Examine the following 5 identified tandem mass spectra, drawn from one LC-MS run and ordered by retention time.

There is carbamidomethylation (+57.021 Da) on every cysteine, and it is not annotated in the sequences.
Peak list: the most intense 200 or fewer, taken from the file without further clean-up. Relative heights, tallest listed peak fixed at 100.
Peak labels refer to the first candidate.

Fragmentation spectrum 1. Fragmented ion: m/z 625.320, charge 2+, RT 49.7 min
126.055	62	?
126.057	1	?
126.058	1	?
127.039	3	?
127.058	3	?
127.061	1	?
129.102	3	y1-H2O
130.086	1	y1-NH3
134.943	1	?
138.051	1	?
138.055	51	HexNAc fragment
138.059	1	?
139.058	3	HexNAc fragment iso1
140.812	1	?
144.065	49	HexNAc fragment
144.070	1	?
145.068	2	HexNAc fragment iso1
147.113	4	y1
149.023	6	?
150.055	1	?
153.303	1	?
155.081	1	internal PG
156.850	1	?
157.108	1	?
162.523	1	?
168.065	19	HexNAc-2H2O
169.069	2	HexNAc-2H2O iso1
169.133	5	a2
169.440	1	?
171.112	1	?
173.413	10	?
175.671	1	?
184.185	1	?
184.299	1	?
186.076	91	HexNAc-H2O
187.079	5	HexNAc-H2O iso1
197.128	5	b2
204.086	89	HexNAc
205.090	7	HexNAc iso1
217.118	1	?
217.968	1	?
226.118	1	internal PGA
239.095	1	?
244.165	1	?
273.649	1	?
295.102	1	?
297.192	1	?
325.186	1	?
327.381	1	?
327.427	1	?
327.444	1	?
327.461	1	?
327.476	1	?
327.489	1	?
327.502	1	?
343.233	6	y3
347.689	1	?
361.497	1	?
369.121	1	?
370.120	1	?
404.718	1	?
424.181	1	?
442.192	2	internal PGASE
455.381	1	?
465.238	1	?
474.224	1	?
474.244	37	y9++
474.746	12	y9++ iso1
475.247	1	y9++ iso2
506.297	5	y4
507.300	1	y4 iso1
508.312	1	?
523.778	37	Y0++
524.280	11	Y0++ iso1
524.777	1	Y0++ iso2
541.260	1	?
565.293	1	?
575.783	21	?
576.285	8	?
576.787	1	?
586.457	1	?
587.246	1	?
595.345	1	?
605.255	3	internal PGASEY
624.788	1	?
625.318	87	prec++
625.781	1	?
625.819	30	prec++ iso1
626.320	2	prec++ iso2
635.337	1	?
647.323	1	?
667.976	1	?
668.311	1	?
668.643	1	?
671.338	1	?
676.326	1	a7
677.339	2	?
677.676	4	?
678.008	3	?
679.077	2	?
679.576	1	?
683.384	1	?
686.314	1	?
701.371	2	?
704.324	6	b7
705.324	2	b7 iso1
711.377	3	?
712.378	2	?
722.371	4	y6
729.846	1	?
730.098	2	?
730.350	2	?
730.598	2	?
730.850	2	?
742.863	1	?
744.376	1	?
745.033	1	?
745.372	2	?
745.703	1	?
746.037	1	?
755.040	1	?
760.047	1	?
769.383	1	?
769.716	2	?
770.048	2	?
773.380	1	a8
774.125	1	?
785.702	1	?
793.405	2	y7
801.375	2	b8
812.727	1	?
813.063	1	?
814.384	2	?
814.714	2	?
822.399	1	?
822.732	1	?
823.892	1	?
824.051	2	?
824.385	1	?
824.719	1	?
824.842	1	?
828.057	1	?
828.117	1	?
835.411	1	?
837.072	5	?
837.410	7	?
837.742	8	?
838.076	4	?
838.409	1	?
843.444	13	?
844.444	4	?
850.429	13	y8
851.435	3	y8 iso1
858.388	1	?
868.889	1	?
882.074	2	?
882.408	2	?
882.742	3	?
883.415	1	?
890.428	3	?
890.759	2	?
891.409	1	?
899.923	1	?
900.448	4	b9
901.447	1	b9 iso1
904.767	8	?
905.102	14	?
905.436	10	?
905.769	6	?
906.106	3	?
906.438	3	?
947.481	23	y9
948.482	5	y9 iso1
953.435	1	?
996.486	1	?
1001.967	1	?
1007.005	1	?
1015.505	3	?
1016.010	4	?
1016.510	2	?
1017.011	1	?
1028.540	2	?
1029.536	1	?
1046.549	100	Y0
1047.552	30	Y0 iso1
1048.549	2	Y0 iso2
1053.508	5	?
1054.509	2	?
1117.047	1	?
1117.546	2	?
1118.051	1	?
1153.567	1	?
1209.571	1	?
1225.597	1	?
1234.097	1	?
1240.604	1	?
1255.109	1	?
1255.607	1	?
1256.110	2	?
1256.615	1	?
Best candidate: VPGAS(O-HexNAc1)EYPVK - fairly high, 90%
Chemical formula: C56H88N12O20 | Theoretical neutral mass: 1248.6238 Da | Observed mass: 1248.625 Da

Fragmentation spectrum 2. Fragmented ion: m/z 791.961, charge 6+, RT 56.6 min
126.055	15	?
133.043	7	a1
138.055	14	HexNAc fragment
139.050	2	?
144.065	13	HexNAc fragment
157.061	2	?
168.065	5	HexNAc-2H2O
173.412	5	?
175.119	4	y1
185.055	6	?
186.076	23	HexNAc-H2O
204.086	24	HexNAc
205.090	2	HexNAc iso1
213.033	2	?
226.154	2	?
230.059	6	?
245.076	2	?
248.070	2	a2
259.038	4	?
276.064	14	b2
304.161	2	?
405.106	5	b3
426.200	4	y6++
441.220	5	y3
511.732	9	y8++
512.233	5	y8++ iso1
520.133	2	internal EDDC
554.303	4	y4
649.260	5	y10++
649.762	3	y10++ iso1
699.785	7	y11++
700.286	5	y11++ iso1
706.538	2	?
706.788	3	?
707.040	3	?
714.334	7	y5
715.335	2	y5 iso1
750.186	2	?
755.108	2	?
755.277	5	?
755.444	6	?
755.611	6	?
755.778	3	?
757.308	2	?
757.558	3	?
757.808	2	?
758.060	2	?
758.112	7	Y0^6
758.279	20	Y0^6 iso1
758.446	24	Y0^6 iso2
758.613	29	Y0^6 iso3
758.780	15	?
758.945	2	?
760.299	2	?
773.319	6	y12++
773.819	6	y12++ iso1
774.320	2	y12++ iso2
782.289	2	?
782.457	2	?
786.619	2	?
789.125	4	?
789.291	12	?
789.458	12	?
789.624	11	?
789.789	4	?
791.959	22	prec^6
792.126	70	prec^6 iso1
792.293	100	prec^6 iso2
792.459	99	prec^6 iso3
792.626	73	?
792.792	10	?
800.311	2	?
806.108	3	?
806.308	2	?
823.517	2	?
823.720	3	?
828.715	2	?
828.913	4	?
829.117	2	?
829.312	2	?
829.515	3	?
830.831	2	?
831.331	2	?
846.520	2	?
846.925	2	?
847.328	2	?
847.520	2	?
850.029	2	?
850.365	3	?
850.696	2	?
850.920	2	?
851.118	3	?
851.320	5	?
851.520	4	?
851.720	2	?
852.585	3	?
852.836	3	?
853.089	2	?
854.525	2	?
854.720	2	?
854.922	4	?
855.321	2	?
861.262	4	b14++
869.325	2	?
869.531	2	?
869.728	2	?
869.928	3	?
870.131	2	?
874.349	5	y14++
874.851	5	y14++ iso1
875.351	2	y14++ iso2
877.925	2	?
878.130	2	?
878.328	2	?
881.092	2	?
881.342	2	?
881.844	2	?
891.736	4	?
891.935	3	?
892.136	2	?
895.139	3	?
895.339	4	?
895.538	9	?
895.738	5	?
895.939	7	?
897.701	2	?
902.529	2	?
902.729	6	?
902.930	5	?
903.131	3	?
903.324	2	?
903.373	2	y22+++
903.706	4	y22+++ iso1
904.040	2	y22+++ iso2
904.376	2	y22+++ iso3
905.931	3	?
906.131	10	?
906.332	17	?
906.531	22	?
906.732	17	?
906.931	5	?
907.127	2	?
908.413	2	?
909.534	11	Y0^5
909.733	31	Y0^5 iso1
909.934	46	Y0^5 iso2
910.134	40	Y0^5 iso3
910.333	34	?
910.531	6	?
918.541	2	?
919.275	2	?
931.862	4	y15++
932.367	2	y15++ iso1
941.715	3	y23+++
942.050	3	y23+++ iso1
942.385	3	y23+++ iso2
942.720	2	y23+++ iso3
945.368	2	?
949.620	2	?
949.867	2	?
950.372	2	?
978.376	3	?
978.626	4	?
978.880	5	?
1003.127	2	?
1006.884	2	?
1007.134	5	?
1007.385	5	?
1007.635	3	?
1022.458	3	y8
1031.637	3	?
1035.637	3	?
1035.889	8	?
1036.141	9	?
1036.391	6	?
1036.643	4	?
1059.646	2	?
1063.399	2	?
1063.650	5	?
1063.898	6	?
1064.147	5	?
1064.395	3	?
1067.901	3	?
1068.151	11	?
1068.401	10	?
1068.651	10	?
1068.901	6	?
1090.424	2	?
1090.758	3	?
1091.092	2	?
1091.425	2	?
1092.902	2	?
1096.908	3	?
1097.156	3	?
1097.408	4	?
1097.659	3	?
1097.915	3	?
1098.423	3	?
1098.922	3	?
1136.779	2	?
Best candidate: CDEDDDCLDHSDEDDCPKKTCADSDFTCDNGHCIHER, carrying O-linked sugar of composition HexNAc1 (+203.079 Da) at an undetermined site - fairly high, 90%
Observed mass: 4745.722 Da

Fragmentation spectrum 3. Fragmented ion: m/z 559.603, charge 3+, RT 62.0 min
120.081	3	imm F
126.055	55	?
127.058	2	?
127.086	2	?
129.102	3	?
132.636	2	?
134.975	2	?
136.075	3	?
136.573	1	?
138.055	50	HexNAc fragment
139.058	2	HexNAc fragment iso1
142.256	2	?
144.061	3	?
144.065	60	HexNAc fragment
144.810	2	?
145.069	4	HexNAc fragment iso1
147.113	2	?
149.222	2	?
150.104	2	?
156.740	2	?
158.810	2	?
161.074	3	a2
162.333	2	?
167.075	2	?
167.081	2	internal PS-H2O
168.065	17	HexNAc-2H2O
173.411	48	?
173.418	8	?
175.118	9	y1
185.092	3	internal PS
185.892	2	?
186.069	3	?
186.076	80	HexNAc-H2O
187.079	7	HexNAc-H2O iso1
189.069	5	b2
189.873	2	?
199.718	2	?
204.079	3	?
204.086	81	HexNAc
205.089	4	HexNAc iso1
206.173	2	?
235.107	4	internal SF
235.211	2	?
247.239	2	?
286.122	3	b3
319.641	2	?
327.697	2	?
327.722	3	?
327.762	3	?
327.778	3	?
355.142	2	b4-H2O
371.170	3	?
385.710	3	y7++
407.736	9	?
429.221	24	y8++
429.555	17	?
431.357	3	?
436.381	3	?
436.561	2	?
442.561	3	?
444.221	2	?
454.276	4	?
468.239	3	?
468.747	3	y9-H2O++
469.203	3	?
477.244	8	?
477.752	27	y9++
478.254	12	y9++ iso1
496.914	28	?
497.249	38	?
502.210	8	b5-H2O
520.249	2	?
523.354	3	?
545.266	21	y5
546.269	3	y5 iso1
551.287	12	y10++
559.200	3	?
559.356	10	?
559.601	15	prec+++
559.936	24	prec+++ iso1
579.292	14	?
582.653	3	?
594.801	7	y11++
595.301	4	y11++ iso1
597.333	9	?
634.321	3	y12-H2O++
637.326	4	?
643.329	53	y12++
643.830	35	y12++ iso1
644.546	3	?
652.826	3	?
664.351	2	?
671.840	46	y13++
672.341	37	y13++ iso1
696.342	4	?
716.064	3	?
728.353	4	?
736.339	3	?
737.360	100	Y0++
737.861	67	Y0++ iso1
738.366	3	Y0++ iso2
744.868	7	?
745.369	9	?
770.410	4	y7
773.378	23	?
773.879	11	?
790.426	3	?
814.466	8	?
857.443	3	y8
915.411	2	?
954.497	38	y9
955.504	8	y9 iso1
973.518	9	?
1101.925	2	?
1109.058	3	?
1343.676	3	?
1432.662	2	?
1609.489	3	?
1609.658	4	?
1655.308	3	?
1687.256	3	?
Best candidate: MGPSFPSPKPGSER and O-linked sugar of composition HexNAc1 (+203.079 Da), position not fixed by the fragments - fairly high, 90%
Observed mass: 1675.787 Da

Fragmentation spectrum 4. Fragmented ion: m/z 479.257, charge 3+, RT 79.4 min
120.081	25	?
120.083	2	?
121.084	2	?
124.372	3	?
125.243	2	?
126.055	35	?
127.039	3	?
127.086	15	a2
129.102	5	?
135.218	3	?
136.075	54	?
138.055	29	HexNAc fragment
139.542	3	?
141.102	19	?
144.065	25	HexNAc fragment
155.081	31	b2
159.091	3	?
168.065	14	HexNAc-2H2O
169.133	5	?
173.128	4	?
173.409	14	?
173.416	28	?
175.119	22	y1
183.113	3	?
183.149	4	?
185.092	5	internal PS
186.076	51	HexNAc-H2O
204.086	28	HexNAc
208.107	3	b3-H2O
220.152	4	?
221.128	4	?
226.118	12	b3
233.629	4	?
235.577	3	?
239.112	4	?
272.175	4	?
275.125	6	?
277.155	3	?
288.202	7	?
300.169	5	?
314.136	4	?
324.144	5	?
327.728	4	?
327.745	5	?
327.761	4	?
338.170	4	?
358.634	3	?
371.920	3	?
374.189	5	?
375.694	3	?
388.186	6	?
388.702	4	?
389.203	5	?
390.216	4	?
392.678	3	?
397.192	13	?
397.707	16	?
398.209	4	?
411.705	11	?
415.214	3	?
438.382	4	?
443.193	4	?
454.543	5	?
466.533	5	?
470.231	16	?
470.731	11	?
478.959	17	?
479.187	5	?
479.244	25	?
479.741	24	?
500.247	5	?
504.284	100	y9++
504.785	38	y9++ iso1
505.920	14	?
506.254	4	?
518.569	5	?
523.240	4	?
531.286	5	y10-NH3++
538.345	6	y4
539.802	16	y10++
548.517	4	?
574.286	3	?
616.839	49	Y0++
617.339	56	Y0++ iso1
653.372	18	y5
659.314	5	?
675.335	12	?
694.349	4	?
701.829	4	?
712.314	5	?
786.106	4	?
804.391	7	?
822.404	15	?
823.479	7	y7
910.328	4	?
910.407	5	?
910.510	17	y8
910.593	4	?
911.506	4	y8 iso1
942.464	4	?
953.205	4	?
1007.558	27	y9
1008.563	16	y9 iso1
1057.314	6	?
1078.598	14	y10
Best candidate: GPAPS(O-HexNAc1)GLDLLHR - fairly high, 90%
Chemical formula: C62H102N18O21 | Theoretical neutral mass: 1434.7467 Da | Observed mass: 1434.749 Da

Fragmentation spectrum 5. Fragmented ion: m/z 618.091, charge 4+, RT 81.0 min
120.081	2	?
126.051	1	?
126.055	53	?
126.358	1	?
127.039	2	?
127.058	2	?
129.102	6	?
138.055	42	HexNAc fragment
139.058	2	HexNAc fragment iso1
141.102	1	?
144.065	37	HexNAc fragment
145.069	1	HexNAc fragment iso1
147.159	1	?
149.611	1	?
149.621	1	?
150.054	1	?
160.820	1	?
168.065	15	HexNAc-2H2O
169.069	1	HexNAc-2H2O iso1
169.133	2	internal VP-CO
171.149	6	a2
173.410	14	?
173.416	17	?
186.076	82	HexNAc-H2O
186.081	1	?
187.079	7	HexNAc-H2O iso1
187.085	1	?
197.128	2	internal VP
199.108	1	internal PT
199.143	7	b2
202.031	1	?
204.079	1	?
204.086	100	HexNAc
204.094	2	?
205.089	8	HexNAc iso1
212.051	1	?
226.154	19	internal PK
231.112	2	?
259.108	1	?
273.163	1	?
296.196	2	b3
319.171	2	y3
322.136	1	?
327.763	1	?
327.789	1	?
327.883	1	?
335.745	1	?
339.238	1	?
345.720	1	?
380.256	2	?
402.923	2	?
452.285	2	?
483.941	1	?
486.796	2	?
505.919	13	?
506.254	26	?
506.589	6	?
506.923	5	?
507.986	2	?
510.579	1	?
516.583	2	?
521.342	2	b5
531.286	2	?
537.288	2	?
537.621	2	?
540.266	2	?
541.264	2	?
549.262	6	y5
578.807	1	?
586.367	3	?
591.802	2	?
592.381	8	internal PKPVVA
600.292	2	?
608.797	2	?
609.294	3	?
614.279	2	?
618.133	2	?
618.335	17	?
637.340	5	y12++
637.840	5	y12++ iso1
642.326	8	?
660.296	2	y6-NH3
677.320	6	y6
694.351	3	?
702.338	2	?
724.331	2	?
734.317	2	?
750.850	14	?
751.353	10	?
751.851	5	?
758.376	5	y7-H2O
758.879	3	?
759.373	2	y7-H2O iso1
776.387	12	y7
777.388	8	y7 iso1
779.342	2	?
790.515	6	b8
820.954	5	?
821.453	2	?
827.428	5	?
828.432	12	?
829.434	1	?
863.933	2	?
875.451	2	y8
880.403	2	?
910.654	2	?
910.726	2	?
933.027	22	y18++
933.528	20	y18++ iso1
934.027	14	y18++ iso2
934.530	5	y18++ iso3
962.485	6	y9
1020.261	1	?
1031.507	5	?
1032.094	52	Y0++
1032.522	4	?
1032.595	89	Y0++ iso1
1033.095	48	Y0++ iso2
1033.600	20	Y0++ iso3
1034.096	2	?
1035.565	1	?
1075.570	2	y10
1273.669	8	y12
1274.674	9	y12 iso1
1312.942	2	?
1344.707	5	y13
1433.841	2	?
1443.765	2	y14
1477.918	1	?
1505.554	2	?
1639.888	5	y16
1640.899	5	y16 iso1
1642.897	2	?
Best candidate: VVPKPVVAPTLSVVQTEGSR, carrying O-linked sugar of composition HexNAc2 (+406.159 Da) at an undetermined site - fairly high, 90%
Observed mass: 2468.335 Da

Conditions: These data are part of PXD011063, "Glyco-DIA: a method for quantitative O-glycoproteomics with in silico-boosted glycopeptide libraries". The sample is from Homo sapiens. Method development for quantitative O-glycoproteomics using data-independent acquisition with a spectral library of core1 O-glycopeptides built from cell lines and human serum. Serum digested with trypsin after RapiGest, reduction and alkylation; C18 cleanup; neuraminidase desialylation; Jacalin lectin weak affinity chromatography for T/Tn glycopeptides; high-pH fractionation; Orbitrap Fusion HCD DDA. Experimental condition: material: cells; extract: tryptic digest, VVA lectin enrichment (Tn glycopeptides). Cleaved with trypsin. Spectra were recorded on Orbitrap Fusion using HCD fragmentation.